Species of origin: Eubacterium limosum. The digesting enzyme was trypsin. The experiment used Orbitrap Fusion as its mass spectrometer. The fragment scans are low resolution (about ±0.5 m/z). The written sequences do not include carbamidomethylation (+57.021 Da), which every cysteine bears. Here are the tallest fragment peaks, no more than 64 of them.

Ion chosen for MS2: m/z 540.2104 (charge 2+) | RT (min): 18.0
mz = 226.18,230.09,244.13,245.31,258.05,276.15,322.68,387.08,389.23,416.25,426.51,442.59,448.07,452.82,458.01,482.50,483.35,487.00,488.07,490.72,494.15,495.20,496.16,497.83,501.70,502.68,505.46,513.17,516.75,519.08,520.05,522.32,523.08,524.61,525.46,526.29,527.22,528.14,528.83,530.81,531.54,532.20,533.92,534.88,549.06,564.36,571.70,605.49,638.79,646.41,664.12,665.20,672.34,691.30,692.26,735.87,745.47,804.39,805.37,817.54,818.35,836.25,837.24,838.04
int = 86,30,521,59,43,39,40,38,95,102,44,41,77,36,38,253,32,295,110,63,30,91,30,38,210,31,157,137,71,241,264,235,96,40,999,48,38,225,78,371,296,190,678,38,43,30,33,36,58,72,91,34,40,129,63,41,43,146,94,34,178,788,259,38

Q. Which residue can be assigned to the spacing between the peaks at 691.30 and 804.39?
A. Here the gap is 113.09, a match for leucine or isoleucine (L/I) with its residue mass of 113.08.

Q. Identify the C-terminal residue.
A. Lysine (K)

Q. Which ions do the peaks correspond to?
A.
  226.18 y2-H2O
  244.13 y2
  258.05 b2-H2O
  276.15 b2
  389.23 b3
  416.25 y4
  530.81 precursor-H2O++
  664.12 b5
  665.20 b5 13C
  691.30 y6
  692.26 y6 13C
  804.39 y7
  805.37 y7 13C
  818.35 b7-H2O
  836.25 b7
  837.24 b7 13C

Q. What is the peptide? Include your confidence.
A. CDLCDGDPK (confidence 99%)

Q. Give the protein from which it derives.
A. 4Fe-4S ferredoxin (B2M23_16020, A0AAC9QWD8), residues 112 to 120; number of other genes with the same peptide: 1.

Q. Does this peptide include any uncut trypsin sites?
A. It has none.

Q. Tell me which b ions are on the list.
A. b2, b3, b5 and b7.